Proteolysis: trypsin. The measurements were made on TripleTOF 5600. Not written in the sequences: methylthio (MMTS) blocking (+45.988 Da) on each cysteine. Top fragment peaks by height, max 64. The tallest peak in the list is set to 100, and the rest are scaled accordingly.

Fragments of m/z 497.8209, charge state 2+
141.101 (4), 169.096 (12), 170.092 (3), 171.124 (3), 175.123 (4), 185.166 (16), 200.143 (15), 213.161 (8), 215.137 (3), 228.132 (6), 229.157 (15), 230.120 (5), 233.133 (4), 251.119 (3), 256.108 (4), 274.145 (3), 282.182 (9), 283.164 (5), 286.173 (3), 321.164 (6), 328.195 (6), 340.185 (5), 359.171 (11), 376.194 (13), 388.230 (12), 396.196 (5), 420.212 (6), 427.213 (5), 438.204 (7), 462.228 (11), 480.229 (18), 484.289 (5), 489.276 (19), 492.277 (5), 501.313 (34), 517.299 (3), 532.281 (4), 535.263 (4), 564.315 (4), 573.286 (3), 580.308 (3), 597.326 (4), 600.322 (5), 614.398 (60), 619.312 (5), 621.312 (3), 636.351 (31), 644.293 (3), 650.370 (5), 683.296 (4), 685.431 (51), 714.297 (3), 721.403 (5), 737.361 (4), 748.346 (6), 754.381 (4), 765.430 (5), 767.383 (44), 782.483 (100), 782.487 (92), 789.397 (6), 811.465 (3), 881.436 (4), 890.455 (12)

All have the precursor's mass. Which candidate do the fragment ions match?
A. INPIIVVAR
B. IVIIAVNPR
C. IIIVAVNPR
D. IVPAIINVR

Choice D, IVPAIINVR. How many b and y ions does each candidate match? 1 for A, 2 for B, 1 for C and 6 for D.

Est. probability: 99%
Peaks accounted for:
388.230: y_3
501.313: y_4
614.398: y_5
685.431: y_6
782.487: y_7
213.161: b_2
484.289: y_4-NH3
185.166: a_2
282.182: internal PAI